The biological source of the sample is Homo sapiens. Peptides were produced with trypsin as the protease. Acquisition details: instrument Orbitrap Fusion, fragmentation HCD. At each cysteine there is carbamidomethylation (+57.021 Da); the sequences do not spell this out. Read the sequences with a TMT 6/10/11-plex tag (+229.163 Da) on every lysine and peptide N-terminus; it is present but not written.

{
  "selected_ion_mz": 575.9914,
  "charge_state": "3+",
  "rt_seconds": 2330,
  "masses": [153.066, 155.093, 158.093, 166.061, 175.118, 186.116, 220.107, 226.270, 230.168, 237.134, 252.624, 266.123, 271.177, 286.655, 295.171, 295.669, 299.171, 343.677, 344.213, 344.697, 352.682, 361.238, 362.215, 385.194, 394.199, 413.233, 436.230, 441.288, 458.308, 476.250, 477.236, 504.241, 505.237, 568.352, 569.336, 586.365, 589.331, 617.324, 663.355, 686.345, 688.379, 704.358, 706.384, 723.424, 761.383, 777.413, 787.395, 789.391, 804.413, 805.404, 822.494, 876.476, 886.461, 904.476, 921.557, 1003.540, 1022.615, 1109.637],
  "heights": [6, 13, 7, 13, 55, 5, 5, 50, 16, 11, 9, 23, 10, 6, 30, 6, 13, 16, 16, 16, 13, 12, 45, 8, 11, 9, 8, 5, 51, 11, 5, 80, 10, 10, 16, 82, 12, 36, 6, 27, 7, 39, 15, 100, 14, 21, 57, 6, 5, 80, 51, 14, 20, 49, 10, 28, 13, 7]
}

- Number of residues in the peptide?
  13 residues in total.

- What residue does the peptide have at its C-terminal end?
  Arginine (R)

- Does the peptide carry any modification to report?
  None.

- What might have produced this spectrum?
  NCISTVVHQGLIR, 0.99

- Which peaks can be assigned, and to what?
  175.118 = y1, 458.308 = y4, 586.365 = y5, 723.424 = y6, 362.215 = y6++, 822.494 = y7, 921.557 = y8, 1022.615 = y9, 1109.637 = y10, 344.213 = b1, 504.241 = b2, 617.324 = b3, 704.358 = b4, 805.404 = b5, 904.476 = b6, 1003.540 = b7, 158.093 = y1-NH3, 271.177 = y2-NH3, 569.336 = y5-NH3, 686.345 = b4-H2O, 787.395 = b5-H2O, 886.461 = b6-H2O, 476.250 = a2, 589.331 = a3, 777.413 = a5, 876.476 = a6, 237.134 = internal-VH, 266.123 = internal-HQ, 299.171 = internal-QGL, 436.230 = internal-HQGL, 230.168 = intact tag

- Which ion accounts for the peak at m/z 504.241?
  The ion at m/z 504.241 is b2, corresponding to the first 2 residues (NC), charge 1+.

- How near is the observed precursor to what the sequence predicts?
  By calculation the m/z is 575.9926, which means an error of -2.0 ppm.

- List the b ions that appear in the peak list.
  b1, b2, b3, b4, b5, b6 and b7.